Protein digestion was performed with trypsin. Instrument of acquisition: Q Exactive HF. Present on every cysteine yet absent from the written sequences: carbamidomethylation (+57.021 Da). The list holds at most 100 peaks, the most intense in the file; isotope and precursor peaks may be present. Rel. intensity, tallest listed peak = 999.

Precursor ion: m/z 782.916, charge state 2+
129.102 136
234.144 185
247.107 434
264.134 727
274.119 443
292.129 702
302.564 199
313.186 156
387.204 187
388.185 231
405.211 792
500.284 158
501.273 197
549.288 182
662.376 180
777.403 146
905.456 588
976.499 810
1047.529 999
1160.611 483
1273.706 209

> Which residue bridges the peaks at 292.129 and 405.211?
It works out to 113.082, which fits leucine or isoleucine (L/I) (residue mass 113.084).

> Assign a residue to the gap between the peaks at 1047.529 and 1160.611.
Observed 113.082, residue mass 113.084, matched to leucine or isoleucine (L/I).

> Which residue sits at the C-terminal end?
That is lysine (K).

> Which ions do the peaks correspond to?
{"129.10": "y1-H2O", "234.14": "y2", "264.13": "a2", "274.12": "b2-H2O", "292.13": "b2", "313.19": "int(LAAG)", "387.20": "b3-H2O", "388.19": "b3-NH3", "405.21": "b3", "500.28": "b4-H2O", "501.27": "b4-NH3", "549.29": "y5", "662.38": "y6", "777.40": "y7", "905.46": "y9", "976.50": "y10", "1047.53": "y11", "1160.61": "y12", "1273.71": "y13"}

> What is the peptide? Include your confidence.
QYILAAGADLSDISK, near certain

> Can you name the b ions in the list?
b2 and b3.